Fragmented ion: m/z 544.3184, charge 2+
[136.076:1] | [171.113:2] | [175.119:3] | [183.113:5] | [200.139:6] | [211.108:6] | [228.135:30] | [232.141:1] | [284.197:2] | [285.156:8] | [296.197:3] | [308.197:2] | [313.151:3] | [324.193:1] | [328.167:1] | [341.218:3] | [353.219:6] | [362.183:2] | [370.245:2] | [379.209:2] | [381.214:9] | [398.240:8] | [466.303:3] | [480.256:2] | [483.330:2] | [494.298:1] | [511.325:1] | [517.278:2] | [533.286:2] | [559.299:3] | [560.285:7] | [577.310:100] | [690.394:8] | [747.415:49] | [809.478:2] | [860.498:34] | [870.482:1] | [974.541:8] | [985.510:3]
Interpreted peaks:
175.119 y(1)
232.141 y(2)
379.209 y(3)
480.256 y(4)
577.310 y(5)
690.394 y(6)
747.415 y(7)
860.498 y(8)
974.541 y(9)
228.135 b(2)
341.218 b(3)
398.240 b(4)
511.325 b(5)
362.183 y(3)-NH3
559.299 y(5)-H2O
560.285 y(5)-NH3
211.108 b(2)-NH3
324.193 b(3)-NH3
381.214 b(4)-NH3
494.298 b(5)-NH3
200.139 a(2)
370.245 a(4)
483.330 a(5)
171.113 int. LG
284.197 int. LGI
285.156 int. NLG
Best candidate: LNLGIPTFGR, probability 99%
Calculated monoisotopic mass: 1086.6186 Da; Mass error: +3.4 ppm; Bond coverage: 9 of 9; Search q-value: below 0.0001; Measured neutral mass: 1086.622 Da; Order taken from the database: none

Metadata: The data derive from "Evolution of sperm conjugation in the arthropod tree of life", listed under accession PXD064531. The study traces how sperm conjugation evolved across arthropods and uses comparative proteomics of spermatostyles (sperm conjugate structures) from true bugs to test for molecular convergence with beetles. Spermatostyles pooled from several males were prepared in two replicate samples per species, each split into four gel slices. Recorded for this sample: organism: Cuerna striata; material: spermatostyles (pooled from several males); extract: SDS-PAGE gel slice, in-gel tryptic digest; fraction: gel slice 3. The peptides come from proteins digested with trypsin. Mass spectrometer: Orbitrap Fusion Lumos.